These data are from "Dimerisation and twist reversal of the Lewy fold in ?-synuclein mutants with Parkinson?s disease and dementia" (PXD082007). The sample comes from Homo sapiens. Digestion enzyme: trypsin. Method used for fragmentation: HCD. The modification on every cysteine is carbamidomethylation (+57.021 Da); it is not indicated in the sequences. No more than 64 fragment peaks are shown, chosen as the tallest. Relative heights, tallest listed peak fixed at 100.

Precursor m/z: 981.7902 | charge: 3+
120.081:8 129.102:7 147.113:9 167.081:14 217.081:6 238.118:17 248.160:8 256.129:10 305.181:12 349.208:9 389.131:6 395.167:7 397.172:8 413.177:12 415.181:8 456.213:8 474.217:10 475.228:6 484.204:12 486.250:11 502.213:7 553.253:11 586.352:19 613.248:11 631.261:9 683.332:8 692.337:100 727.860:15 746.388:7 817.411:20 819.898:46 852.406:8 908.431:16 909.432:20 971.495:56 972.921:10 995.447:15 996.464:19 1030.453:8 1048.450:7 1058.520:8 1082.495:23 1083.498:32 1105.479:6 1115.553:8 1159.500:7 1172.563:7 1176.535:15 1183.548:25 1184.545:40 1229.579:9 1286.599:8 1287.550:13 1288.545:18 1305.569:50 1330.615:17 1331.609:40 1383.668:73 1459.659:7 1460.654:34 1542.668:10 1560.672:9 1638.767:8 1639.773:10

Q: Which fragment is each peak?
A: 147.113 (y1), 248.160 (y2), 305.181 (y3), 586.352 (y6), 746.388 (y7), 817.411 (y8), 971.495 (y10), 486.250 (y10^2+), 1058.520 (y11), 1115.553 (y12), 1172.563 (y13), 1229.579 (y14), 1286.599 (y15), 1383.668 (y16), 692.337 (y16^2+), 727.860 (y17^2+), 1638.767 (y19), 819.898 (y19^2+), 1048.450 (b10), 1105.479 (b11), 553.253 (b11^2+), 1176.535 (b12), 1305.569 (b13), 1560.672 (b16), 129.102 (y1-H2O), 683.332 (y16-H2O^2+), 1030.453 (b10-H2O), 1159.500 (b12-NH3), 1287.550 (b13-H2O), 1288.545 (b13-NH3), 1542.668 (b16-H2O), 238.118 (int(PSA-H2O)), 256.129 (int(PSA)), 413.177 (int(PGGGGS)), 120.081 (imm. F), 1639.773 (y19 13C)

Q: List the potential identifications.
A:
- QSHSISSSSFGAEPSAPGGGGSPGACPALGTK	confident, 99%

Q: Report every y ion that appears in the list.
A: y1, y2, y3, y6, y7, y8, y10, y11, y12, y13, y14, y15, y16, y17 and y19.

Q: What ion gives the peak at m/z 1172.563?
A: The annotation at m/z 1172.563 is y13, which stands for the last 13 residues (GGSPGACPALGTK), charge 1+.

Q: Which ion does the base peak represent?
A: Ion y16^2+ is the peak at m/z 692.337: the last 16 residues (PGGGGSPGACPALGTK), charge 2+.

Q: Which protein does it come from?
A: Reticulon-3 (RTN3, O95197), residues 9 to 40.